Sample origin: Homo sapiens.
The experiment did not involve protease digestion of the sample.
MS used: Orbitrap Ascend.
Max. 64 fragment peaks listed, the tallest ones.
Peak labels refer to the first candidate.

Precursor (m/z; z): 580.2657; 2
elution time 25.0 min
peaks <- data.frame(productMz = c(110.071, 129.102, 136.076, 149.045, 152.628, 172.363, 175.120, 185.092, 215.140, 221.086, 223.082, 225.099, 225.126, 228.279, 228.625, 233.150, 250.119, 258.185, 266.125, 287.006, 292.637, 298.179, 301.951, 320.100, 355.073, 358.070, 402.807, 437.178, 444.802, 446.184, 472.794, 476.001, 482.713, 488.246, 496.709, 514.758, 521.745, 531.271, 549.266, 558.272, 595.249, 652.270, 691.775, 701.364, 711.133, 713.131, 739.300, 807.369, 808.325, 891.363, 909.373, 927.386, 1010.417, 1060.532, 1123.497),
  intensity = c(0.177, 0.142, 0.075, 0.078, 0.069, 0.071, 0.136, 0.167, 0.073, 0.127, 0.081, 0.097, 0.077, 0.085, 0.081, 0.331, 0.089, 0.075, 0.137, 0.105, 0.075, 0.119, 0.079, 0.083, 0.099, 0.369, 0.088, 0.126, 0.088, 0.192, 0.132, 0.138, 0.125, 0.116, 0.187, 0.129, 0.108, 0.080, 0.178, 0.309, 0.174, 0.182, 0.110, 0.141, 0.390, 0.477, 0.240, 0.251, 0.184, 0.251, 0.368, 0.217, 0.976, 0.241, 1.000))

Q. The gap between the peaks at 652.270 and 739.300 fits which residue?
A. Between the peaks lies a gap of 87.030, matching serine (S), for which the residue mass is 87.032.

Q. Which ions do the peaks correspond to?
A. 110.071 = imm H, 215.140 = y2-H2O, 233.150 = y2, 266.125 = b2, 595.249 = b5, 652.270 = b6, 739.300 = b7, 808.325 = b8-H2O, 909.373 = b9-H2O, 927.386 = b9, 1010.417 = b10-H2O

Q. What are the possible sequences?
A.
- HQEEAGSSTTL (prob. 0.99)

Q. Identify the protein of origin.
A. Matrix-remodeling-associated protein 5 (MXRA5, Q9NR99), residues 1433 to 1443.